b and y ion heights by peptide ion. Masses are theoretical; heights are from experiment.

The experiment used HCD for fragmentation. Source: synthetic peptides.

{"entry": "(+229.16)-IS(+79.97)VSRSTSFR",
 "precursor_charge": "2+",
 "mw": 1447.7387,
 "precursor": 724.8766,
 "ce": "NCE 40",
 "peak_list": [[175.119, 100, "y1"], [322.187, 15, "y2"], [343.254, 61, "b1"], [409.219, 12, "y3"], [470.247, 6, "b6^2"], [510.267, 14, "y4"], [597.299, 30, "y5"], [753.400, 4, "y6"], [840.432, 3, "y7"], [939.501, 3, "y8"]]}

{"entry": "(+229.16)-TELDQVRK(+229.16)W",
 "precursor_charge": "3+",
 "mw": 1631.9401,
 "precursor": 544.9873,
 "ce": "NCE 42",
 "peak_list": [[205.097, 3, "y1"], [331.218, 14, "b1"], [409.266, 3, "y4^2"], [460.260, 53, "b2"], [473.295, 47, "y5^2"], [530.809, 2, "y6^2"], [536.303, 6, "b7^2"], [562.355, 36, "y2"], [573.345, 27, "b3"], [587.351, 9, "y7^2"], [651.872, 6, "y8^2"], [688.371, 100, "b4"], [816.430, 26, "b5"], [915.498, 8, "b6"], [1060.610, 4, "y6"], [1071.600, 5, "b7"]]}

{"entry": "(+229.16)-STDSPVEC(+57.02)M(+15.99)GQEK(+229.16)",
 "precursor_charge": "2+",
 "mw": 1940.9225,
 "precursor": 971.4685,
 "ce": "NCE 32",
 "peak_list": [[317.202, 11, "b1"], [376.276, 25, "y1"], [418.250, 7, "b2"], [505.318, 11, "y2"], [533.277, 100, "b3"], [620.309, 29, "b4"], [633.377, 4, "y3"], [661.818, 3, "y9^2"], [690.398, 15, "y4"], [717.362, 2, "b5"], [816.430, 13, "b6"], [837.434, 3, "y5"], [945.473, 20, "b7"], [997.464, 9, "y6"], [1105.503, 8, "b8"], [1126.507, 6, "y7"], [1225.575, 1, "y8"], [1252.539, 2, "b9"], [1309.560, 1, "b10"], [1322.628, 9, "y9"], [1409.660, 21, "y10"], [1437.619, 3, "b11"], [1524.687, 2, "y11"], [1566.661, 4, "b12"], [1625.735, 2, "y12"]]}

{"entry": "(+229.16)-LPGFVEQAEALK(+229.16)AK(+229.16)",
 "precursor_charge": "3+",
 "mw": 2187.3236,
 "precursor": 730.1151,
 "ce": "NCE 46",
 "peak_list": [[343.254, 100, "b1"], [376.276, 36, "y1"], [402.789, 4, "y3^2"], [440.307, 3, "b2"], [447.313, 33, "y2"], [459.331, 3, "y4^2"], [494.850, 7, "y5^2"], [497.328, 14, "b3"], [559.371, 4, "y6^2"], [594.889, 3, "y7^2"], [644.397, 23, "b4"], [658.919, 3, "y8^2"], [723.440, 2, "y9^2"], [743.465, 11, "b5"], [772.974, 2, "y10^2"], [804.571, 10, "y3"], [871.516, 1, "b12^2"], [872.508, 7, "b6"], [917.655, 5, "y4"], [923.546, 2, "y13^2"], [988.692, 6, "y5"], [1000.567, 3, "b7"], [1071.604, 2, "b8"], [1117.734, 4, "y6"], [1188.772, 4, "y7"], [1200.646, 2, "b9"], [1271.683, 1, "b10"]]}

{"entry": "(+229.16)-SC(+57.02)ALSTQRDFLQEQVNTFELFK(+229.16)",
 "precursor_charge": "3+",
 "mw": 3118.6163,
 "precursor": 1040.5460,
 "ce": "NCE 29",
 "peak_list": [[376.276, 100, "y1"], [523.344, 75, "y2"], [624.814, 50, "b9^2"], [636.428, 50, "y3"], [765.471, 25, "y4"], [883.441, 50, "b13^2"], [912.539, 25, "y5"], [947.470, 50, "b14^2"], [997.004, 50, "b15^2"], [1013.587, 50, "y6"], [1054.026, 25, "b16^2"], [1104.549, 25, "b17^2"], [1127.630, 50, "y7"], [1242.605, 50, "b19^2"], [1299.147, 25, "b20^2"], [1372.681, 25, "b21^2"], [1483.799, 75, "y10"]]}

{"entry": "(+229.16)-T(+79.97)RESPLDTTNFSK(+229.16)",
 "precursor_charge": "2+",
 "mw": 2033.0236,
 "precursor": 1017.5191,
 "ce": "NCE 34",
 "peak_list": [[376.276, 48, "y1"], [463.308, 30, "y2"], [610.376, 16, "y3"], [626.343, 2, "y9^2"], [724.419, 10, "y4"], [812.431, 14, "y12^2"], [825.467, 12, "y5"], [926.514, 100, "y6"], [1041.541, 8, "y7"], [1108.524, 4, "b7"], [1251.678, 11, "y9"], [1338.710, 7, "y10"], [1467.753, 5, "y11"]]}

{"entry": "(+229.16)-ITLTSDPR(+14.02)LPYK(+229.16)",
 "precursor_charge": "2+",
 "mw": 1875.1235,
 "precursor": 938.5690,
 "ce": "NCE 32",
 "peak_list": [[343.254, 10, "b1"], [376.276, 6, "y1"], [444.302, 6, "b2"], [508.826, 76, "y6^2"], [557.386, 3, "b3"], [636.392, 6, "y3"], [658.434, 3, "b4"], [660.380, 1, "y9^2"], [745.466, 2, "b5"], [749.476, 3, "y4"], [767.446, 1, "y11^2"], [860.493, 87, "b6"], [1016.645, 100, "y6"], [1319.752, 1, "y9"], [1533.884, 3, "y11"]]}

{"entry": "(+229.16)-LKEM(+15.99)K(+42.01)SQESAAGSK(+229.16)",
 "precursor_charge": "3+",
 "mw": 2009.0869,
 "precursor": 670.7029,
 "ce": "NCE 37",
 "peak_list": [[374.217, 3, "b4^2"], [376.276, 23, "y1"], [459.270, 15, "b5^2"], [463.308, 24, "y2"], [471.349, 21, "b2"], [502.786, 12, "b6^2"], [520.329, 100, "y3"], [566.815, 9, "b7^2"], [591.366, 88, "y4"], [600.392, 16, "b3"], [631.337, 5, "b8^2"], [662.403, 40, "y5"], [747.427, 11, "b4"], [749.435, 62, "y6"], [878.478, 27, "y7"], [917.533, 11, "b5"], [1004.565, 7, "b6"], [1006.537, 10, "y8"], [1093.569, 8, "y9"]]}

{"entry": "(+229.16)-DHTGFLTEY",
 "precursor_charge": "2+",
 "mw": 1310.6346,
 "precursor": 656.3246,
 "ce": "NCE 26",
 "peak_list": [[182.081, 8, "y1"], [311.124, 8, "y2"], [320.666, 14, "b4^2"], [345.197, 4, "b1"], [394.200, 94, "b5^2"], [412.171, 14, "y3"], [450.742, 76, "b6^2"], [482.256, 16, "b2"], [501.266, 56, "b7^2"], [525.255, 4, "y4"], [565.788, 100, "b8^2"], [583.304, 10, "b3"], [640.325, 18, "b4"], [787.394, 52, "b5"], [900.478, 52, "b6"], [1001.525, 14, "b7"], [1130.568, 6, "b8"]]}

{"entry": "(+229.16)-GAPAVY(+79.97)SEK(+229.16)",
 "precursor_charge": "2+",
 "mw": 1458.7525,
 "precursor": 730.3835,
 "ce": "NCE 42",
 "peak_list": [[287.192, 70, "b1"], [358.229, 100, "b2"], [376.276, 67, "y1"], [455.282, 9, "b3"], [505.318, 12, "y2"], [526.319, 45, "b4"], [592.350, 31, "y3"], [625.387, 30, "b5"], [835.380, 15, "y4"], [868.417, 4, "b6"], [934.448, 7, "y5"], [1005.486, 8, "y6"], [1102.538, 21, "y7"]]}

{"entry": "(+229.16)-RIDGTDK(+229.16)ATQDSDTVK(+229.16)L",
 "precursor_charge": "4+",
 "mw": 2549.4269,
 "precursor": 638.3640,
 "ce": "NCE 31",
 "peak_list": [[132.102, 4, "y1"], [307.695, 12, "b3^2"], [444.243, 27, "b6^2"], [472.945, 5, "b9^3"], [489.360, 57, "y2"], [515.631, 14, "b10^3"], [553.974, 79, "b11^3"], [582.984, 18, "b12^3"], [588.428, 18, "y3"], [621.327, 100, "b13^3"], [627.351, 7, "y13^3"], [646.358, 6, "y14^3"], [655.009, 37, "b14^3"], [688.032, 28, "b15^3"], [689.476, 26, "y4"], [772.943, 5, "b10^2"], [804.503, 9, "y5"], [830.457, 7, "b11^2"], [832.485, 10, "y11^2"], [891.535, 19, "y6"], [931.486, 11, "b13^2"], [969.033, 7, "y14^2"]]}

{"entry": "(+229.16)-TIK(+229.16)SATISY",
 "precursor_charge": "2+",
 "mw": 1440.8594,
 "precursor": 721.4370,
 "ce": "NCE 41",
 "peak_list": [[182.081, 12, "y1"], [269.113, 10, "y2"], [331.218, 32, "b1"], [444.302, 27, "b2"], [444.800, 30, "b4^2"], [480.318, 75, "b5^2"], [530.842, 100, "b6^2"], [587.384, 17, "b7^2"], [630.900, 11, "b8^2"], [801.560, 8, "b3"], [888.592, 9, "b4"], [959.629, 8, "b5"], [998.572, 8, "y7"], [1060.677, 6, "b6"], [1111.656, 4, "y8"]]}

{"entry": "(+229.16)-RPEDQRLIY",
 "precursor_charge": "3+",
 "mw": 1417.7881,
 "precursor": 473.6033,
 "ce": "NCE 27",
 "peak_list": [[182.081, 24, "y1"], [193.639, 8, "b1^2"], [306.687, 8, "b3^2"], [364.200, 100, "b4^2"], [428.230, 4, "b5^2"], [692.409, 36, "y5"], [807.436, 4, "y6"], [1033.531, 4, "y8"]]}